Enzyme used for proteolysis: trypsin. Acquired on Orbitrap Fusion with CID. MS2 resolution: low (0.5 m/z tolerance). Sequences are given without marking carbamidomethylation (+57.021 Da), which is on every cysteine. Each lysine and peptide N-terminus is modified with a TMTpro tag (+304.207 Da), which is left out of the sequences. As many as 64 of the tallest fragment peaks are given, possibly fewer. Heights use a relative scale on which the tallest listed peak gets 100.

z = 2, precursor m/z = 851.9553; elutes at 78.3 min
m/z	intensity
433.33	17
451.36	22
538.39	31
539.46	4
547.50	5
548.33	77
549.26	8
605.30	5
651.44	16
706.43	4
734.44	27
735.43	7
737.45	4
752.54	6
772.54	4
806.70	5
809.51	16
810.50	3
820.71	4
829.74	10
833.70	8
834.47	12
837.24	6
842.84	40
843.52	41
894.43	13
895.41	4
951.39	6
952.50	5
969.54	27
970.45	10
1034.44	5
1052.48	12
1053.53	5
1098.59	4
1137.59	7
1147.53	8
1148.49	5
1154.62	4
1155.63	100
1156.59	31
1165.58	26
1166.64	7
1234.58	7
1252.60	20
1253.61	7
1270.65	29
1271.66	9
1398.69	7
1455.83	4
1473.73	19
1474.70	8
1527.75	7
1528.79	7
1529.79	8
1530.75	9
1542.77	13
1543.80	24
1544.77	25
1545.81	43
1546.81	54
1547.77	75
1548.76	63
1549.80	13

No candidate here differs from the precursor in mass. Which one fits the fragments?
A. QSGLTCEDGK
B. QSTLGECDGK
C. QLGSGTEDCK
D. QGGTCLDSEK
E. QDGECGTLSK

Option E.

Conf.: 0.99
Identified fragments: 433.33 [b1+], 451.36 [y1+], 538.39 [y2+], 539.46 [y2+ isotope], 548.33 [b2+], 549.26 [b2+ isotope], 605.30 [b3+], 651.44 [y3+], 706.43 [a4+], 734.44 [b4+], 752.54 [y4+], 809.51 [y5+], 810.50 [y5+ isotope], 842.84 [prec-H2O++], 894.43 [b5+], 895.41 [b5+ isotope], 951.39 [b6+], 969.54 [y6+], 970.45 [y6+ isotope], 1034.44 [b7-H2O+], 1052.48 [b7+], 1053.53 [b7+ isotope], 1098.59 [y7+], 1147.53 [b8-H2O+], 1155.63 [y8+], 1156.59 [y8+ isotope], 1165.58 [b8+], 1166.64 [b8+ isotope], 1234.58 [b9-H2O+], 1252.60 [b9+], 1270.65 [y9+], 1271.66 [y9+ isotope]